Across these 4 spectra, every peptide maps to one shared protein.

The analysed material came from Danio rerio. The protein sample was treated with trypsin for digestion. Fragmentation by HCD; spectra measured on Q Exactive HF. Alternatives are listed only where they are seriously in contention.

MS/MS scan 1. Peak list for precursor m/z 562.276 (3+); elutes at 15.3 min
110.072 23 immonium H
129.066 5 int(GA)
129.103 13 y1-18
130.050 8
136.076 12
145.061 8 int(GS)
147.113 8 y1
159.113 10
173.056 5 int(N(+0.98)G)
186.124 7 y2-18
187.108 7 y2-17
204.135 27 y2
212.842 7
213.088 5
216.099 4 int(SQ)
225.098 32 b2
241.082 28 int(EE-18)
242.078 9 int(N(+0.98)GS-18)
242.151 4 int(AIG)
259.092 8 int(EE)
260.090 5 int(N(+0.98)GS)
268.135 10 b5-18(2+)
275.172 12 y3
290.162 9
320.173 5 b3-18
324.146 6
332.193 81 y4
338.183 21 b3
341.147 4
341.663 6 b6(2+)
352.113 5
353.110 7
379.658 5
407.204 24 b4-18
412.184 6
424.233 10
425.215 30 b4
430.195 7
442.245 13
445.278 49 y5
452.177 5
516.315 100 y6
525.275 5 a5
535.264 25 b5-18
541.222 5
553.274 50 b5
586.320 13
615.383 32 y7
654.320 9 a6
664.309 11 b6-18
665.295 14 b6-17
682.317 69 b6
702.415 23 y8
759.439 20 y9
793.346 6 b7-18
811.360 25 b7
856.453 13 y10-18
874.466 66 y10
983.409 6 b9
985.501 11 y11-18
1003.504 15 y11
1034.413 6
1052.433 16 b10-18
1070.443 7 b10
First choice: HSLSQEEN(+0.98)GSVAIGAGK (0.99)

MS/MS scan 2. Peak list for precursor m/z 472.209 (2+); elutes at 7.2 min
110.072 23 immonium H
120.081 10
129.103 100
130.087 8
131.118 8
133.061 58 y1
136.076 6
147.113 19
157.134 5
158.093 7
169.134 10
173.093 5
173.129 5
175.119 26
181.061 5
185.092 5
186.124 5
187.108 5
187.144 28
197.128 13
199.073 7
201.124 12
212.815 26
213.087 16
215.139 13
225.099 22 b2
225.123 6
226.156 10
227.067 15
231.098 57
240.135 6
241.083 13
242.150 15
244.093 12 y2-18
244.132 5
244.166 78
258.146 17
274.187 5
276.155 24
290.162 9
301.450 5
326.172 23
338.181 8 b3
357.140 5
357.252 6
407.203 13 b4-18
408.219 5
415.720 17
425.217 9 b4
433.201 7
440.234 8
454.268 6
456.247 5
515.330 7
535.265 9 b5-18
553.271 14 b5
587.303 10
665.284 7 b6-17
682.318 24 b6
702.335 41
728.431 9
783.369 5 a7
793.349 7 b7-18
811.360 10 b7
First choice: HSLSQEEN (0.99)

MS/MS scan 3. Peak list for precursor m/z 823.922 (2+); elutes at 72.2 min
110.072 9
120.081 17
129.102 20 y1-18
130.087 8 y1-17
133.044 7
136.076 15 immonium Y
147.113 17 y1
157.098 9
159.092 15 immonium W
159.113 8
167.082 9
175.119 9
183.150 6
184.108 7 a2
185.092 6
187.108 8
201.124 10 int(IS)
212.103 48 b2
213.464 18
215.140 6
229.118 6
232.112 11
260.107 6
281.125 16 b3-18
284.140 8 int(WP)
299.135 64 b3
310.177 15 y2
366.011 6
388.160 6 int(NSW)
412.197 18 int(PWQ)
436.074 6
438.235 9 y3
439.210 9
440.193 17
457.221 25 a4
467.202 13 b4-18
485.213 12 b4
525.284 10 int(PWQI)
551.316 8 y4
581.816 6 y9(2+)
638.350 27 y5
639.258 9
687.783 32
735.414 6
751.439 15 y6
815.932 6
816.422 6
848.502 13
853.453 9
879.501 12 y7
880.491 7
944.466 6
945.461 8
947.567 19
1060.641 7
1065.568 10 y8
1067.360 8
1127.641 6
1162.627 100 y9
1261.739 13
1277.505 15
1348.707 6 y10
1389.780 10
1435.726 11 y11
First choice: PNSWPWQISLQYK (0.99)

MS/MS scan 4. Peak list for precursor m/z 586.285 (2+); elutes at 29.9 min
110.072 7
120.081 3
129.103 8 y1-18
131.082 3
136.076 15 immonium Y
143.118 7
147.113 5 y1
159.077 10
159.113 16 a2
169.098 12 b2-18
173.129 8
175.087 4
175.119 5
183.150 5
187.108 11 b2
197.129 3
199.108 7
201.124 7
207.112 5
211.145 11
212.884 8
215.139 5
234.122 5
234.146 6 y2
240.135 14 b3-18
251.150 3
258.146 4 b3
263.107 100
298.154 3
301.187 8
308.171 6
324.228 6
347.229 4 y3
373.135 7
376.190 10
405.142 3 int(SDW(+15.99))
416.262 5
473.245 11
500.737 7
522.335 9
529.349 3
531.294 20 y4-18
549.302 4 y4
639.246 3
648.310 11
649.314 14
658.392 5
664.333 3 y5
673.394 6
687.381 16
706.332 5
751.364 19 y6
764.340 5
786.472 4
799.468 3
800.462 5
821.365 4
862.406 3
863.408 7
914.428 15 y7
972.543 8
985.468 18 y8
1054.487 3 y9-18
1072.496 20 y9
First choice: VSAYSDW(+15.99)ISK (0.90)

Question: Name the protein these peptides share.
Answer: pancreatic elastase II (ela2l, Q7SZ51).

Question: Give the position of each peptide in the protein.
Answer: PNSWPWQISLQYK (37-49), HSLSQEEN (88-95), HSLSQEENGSVAIGAGK (88-104), VSAYSDWISK (253-262).

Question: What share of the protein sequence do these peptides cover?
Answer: 15% (40 of 267 residues).